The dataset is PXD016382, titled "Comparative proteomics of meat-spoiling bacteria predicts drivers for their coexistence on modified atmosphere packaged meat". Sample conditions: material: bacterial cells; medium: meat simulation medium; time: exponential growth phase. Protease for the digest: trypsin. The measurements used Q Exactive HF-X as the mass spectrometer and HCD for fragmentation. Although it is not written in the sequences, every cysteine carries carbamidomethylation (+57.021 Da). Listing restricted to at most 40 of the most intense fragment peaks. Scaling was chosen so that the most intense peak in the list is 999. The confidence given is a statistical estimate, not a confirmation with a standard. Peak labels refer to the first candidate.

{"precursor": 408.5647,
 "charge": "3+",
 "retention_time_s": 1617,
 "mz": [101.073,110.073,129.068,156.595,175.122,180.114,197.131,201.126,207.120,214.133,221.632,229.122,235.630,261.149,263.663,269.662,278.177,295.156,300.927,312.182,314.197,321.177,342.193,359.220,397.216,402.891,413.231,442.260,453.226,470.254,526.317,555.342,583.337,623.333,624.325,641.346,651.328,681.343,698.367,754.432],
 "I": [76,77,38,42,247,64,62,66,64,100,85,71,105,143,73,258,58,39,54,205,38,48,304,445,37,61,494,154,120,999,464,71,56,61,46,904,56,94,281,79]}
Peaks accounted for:
175.122 → y1+ +R
312.182 → y2+ +H
156.595 → y2++
413.231 → y3+ +T
207.120 → y3++
526.317 → y4+ +L
263.663 → y4++
641.346 → y5+ +D
321.177 → y5++
754.432 → y6+ +I
214.133 → b2+ +RG
342.193 → b3+ +Q
470.254 → b4+ +Q
235.630 → b4++
583.337 → b5+ +I
698.367 → b6+ +D
295.156 → y2-NH3+
623.333 → y5-H2O+
624.325 → y5-NH3+
453.226 → b4-NH3+
681.343 → b6-NH3+
314.197 → a3+
442.260 → a4+
555.342 → a5+
402.891 → precursor-NH3+++
201.126 → internal ID-CO
229.122 → internal ID
101.073 → imm. Q
110.073 → imm. H
Hits:
#1 RGQQIDLTHR - 0.99
Calculated monoisotopic mass: 1222.6531 Da; Explained intensity: 81%; Backbone bonds with an ion: 8 of 9; Observed mass: 1222.672 Da